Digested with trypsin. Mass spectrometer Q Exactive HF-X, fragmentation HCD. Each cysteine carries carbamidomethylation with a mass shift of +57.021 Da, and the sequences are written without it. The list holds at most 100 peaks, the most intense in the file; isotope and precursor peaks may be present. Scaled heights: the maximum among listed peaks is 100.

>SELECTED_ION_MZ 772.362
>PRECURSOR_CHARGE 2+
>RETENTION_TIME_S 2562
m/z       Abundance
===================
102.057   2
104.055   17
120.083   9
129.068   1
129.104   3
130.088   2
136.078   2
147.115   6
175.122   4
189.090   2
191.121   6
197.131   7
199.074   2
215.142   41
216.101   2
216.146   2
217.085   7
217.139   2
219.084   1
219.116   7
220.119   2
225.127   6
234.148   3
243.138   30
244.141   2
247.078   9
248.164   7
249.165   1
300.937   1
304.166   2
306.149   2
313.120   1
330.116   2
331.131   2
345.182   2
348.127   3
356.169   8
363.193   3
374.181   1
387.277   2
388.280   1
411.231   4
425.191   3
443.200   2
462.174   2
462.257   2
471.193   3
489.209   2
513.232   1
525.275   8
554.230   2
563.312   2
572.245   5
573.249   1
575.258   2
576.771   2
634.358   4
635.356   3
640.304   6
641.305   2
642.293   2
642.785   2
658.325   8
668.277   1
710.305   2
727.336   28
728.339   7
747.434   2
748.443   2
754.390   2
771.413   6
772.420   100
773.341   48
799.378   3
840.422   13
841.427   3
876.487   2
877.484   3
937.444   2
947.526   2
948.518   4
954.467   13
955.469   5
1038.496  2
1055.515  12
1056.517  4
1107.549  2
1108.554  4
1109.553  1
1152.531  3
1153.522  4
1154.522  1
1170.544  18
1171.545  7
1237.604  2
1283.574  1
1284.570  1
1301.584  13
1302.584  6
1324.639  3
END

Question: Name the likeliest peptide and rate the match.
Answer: ELMDTNLSDNYTK, very strong

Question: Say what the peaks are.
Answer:
* 147.115 = y1
* 248.164 = y2
* 411.231 = y3
* 525.275 = y4
* 640.304 = y5
* 727.336 = y6
* 840.422 = y7
* 954.467 = y8
* 1055.515 = y9
* 1170.544 = y10
* 1301.584 = y11
* 243.138 = b2
* 374.181 = b3
* 489.209 = b4
* 129.104 = y1-H2O
* 130.088 = y1-NH3
* 710.305 = y6-NH3
* 937.444 = y8-NH3
* 1038.496 = y9-NH3
* 1152.531 = y10-H2O
* 1153.522 = y10-NH3
* 576.771 = y10-H2O²⁺
* 1283.574 = y11-H2O
* 642.293 = y11-H2O²⁺
* 642.785 = y11-NH3²⁺
* 225.127 = b2-H2O
* 356.169 = b3-H2O
* 471.193 = b4-H2O
* 572.245 = b5-H2O
* 799.378 = b7-H2O
* 102.057 = a1
* 215.142 = a2
* 189.090 = DT-CO internal
* 199.074 = DT-H2O internal
* 216.101 = TN internal
* 217.085 = DT internal
* 219.084 = MD-CO internal
* 247.078 = MD internal
* 313.120 = DTN-H2O internal
* 330.116 = MDT-H2O internal
* 331.131 = DTN internal
* 348.127 = MDT internal
* 462.174 = MDTN internal
* 104.055 = imm. M
* 136.078 = imm. Y
* 216.146 = a2 13C
* 244.141 = b2 13C
* 249.165 = y2 13C
* 573.249 = b5-H2O 13C
* 641.305 = y5 13C
* 728.339 = y6 13C
* 841.427 = y7 13C
* 955.469 = y8 13C
* 1056.517 = y9 13C
* 1154.522 = y10-NH3 13C
* 1171.545 = y10 13C
* 1284.570 = y11-H2O 13C
* 1302.584 = y11 13C
Further peaks fit a co-eluting peptide: FASECAEIATVESK, charge 2, m/z 771.38; its peaks: b2 219.116, y2 234.148, b3 306.149, y3 363.193, y5 563.312, y7 747.434, y10 1107.549